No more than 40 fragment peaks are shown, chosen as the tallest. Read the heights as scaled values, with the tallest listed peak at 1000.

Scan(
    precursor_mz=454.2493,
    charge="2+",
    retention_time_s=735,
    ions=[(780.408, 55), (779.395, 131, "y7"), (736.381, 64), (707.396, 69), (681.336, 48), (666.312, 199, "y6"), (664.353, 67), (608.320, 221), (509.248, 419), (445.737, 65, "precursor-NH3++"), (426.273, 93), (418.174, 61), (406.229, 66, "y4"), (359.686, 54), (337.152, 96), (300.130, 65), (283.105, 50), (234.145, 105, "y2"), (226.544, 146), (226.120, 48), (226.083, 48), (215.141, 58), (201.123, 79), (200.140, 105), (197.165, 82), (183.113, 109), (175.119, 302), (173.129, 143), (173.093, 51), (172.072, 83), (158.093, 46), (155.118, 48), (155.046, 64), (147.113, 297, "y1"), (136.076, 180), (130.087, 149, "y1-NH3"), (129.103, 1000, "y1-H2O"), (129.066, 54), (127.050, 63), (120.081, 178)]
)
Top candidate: KIMETASK (confidence 0.99)
Chemical formula: C38H70N10O13S | Precursor error: -0.4 ppm | Intensity explained: 38% | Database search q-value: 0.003 | Protein match: Aldehyde dehydrogenase domain-containing protein (FOMPIDRAFT_1131909, S8DX43) | Position in protein: 251-258 | Observed mass: 906.484 Da

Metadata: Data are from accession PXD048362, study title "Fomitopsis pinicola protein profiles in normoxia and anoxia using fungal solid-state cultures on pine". The sample was sourced from Fomitopsis pinicola. Proteolytic enzyme: trypsin. Recorded on Orbitrap Exploris 480.